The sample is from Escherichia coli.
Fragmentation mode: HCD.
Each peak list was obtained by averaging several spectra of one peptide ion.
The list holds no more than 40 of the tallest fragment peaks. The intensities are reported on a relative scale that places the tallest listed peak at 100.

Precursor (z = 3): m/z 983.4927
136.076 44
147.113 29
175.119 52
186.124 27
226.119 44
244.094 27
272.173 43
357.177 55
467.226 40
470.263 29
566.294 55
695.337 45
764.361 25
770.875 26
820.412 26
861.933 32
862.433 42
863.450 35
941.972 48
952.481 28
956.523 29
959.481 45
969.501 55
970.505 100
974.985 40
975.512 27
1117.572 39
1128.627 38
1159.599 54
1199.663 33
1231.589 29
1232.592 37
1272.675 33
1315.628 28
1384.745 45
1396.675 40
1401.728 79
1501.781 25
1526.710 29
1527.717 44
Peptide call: PAAN(deam)AQVTAAPQAITLNFSEGVETGFSGAK [outside chance]; PAANAQVTAAPQAITLN(deam)FSEGVETGFSGAK [outside chance]
Same sequence; the site is what is uncertain.
Peak assignments for the leading candidate:
147.113: y1
566.294: y6
952.481: y10
1315.628: y13
969.501: y19-H2O++
975.512: b11-H2O
1501.781: b16-H2O